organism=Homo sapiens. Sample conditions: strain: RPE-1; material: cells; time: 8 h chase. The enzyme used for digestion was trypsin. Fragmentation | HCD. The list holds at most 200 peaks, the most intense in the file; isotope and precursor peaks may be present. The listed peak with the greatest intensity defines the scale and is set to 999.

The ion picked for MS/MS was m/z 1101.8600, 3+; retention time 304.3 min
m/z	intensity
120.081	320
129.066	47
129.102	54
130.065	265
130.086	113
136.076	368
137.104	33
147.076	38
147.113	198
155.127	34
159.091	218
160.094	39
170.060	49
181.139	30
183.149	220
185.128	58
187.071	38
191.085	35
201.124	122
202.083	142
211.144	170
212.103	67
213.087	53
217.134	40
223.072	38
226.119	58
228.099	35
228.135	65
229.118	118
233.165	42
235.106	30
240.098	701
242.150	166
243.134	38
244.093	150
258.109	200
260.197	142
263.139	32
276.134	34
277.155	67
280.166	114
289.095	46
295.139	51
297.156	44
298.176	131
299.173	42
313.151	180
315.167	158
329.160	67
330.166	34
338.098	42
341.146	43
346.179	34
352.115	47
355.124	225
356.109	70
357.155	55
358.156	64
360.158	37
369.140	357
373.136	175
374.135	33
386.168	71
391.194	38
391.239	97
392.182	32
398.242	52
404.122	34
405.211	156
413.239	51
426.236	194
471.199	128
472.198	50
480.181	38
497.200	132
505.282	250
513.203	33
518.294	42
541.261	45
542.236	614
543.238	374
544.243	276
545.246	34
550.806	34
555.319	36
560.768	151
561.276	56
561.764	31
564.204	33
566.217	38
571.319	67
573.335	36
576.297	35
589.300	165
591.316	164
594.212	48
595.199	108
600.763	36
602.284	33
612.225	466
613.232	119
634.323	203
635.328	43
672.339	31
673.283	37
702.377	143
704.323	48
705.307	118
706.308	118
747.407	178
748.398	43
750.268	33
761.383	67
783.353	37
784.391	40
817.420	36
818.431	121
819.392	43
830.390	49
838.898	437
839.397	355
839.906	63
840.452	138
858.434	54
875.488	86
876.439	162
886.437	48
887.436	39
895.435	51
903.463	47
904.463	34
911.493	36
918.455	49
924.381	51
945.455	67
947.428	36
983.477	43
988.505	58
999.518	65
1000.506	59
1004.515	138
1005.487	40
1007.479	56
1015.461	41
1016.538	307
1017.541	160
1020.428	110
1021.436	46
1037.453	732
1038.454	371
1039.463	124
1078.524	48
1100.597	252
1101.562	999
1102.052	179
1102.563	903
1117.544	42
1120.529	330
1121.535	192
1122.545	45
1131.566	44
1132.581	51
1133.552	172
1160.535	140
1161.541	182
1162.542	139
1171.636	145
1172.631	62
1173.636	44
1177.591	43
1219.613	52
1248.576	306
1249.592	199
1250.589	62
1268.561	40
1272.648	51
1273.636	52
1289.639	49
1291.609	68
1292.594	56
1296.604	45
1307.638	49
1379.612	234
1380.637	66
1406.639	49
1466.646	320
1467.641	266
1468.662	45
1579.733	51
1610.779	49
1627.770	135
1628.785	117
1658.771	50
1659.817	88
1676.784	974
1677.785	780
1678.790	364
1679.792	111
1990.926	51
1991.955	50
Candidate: (-17.03)-QQEQDPTNLYISNLPISMDEQELENMLK 50%; (-17.03)-QQEQDPTNLYISNLPLSMDEQELENMLK 50%
The sequence fits with Ile and with Leu.
Peaks accounted for for the first candidate: [(1676.784, "y14"), (1677.785, "y14 M+1"), (1037.453, "b9"), (240.098, "b2"), (612.225, "b5"), (838.898, "y14^2"), (1038.454, "b9 M+1"), (136.076, "imm. Y"), (1678.790, "y14 M+2"), (369.140, "b3"), (839.397, "y14^2 M+1"), (1466.646, "y12"), (1248.576, "y10"), (544.243, "int PISMD"), (1467.641, "y12 M+1"), (505.282, "y4"), (1379.612, "y11"), (355.124, "int EQD-18"), (183.149, "int LP-28"), (634.323, "y5"), (258.109, "int QE"), (147.113, "y1"), (426.236, "int PTNL"), (313.151, "int PTN"), (747.407, "y6"), (373.136, "int EQD"), (1133.552, "y9"), (211.144, "int LP"), (589.300, "int PTNLY"), (876.439, "y7"), (315.167, "int ISN"), (244.093, "int QD"), (702.377, "int PTNLYI"), (202.083, "int SN"), (260.197, "y2"), (1004.515, "y8"), (1627.770, "b14"), (497.200, "b4"), (298.176, "int PIS"), (1039.463, "b9 M+2"), (201.124, "int IS"), (613.232, "b5 M+1"), (1628.785, "b14 M+1"), (280.166, "int PIS-18"), (130.086, "y1-17"), (1679.792, "y14 M+3"), (1020.428, "b9-17"), (595.199, "b5-17"), (391.239, "y3"), (386.168, "int QEQ"), (212.103, "a2"), (277.155, "int LY"), (228.135, "int NL"), (129.102, "y1-18"), (858.434, "y7-18"), (213.087, "int DP"), (1990.926, "y17"), (895.435, "y15^2"), (295.139, "int PTN-18"), (1579.733, "y13"), (1658.771, "y14-18"), (830.390, "y14-17^2"), (594.212, "b5-18"), (886.437, "y15-18^2"), (352.115, "b3-17"), (1021.436, "b9-17 M+1"), (297.156, "int ISN-18"), (341.146, "a3"), (635.328, "y5 M+1"), (223.072, "b2-17"), (243.134, "int EL"), (391.194, "int NLY"), (673.283, "int PISMDE"), (545.246, "int PISMD M+1")]